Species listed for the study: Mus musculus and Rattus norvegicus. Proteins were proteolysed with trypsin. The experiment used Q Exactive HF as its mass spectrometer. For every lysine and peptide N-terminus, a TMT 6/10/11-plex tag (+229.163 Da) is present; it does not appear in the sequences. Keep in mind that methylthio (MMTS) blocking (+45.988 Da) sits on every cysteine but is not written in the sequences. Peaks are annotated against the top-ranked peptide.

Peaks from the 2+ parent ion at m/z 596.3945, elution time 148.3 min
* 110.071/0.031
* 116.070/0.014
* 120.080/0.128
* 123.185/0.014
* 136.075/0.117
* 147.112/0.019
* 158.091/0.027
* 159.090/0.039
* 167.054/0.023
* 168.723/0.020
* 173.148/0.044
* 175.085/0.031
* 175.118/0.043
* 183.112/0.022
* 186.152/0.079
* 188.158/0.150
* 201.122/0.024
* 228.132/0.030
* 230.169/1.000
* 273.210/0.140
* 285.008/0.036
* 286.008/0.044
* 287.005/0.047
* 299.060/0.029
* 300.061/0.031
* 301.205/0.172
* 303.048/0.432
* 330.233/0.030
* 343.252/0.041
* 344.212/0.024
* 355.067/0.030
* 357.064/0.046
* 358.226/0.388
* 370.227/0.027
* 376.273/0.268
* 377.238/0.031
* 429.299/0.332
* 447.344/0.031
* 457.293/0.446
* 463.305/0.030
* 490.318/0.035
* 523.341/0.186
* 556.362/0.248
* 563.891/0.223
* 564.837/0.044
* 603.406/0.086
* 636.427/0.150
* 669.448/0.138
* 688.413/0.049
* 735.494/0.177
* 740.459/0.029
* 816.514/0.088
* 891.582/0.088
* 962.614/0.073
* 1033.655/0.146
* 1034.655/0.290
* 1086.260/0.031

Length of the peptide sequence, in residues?
A total of 7 residues.

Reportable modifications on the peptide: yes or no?
None to report.

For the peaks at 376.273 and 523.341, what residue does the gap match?
The gap amounts to 147.068; the matching residue is phenylalanine (F) at residue mass 147.068.

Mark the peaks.
- 120.080: immonium F
- 230.169: whole tag
- 273.210: a1
- 301.205: b1
- 330.233: a2
- 358.226: b2
- 376.273: y1
- 429.299: a3
- 457.293: b3
- 523.341: y2
- 556.362: b4
- 636.427: y3
- 669.448: b5
- 735.494: y4
- 816.514: b6
- 891.582: y6

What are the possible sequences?
AGVVLFK, 99%

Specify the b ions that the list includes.
b1, b2, b3, b4, b5 and b6.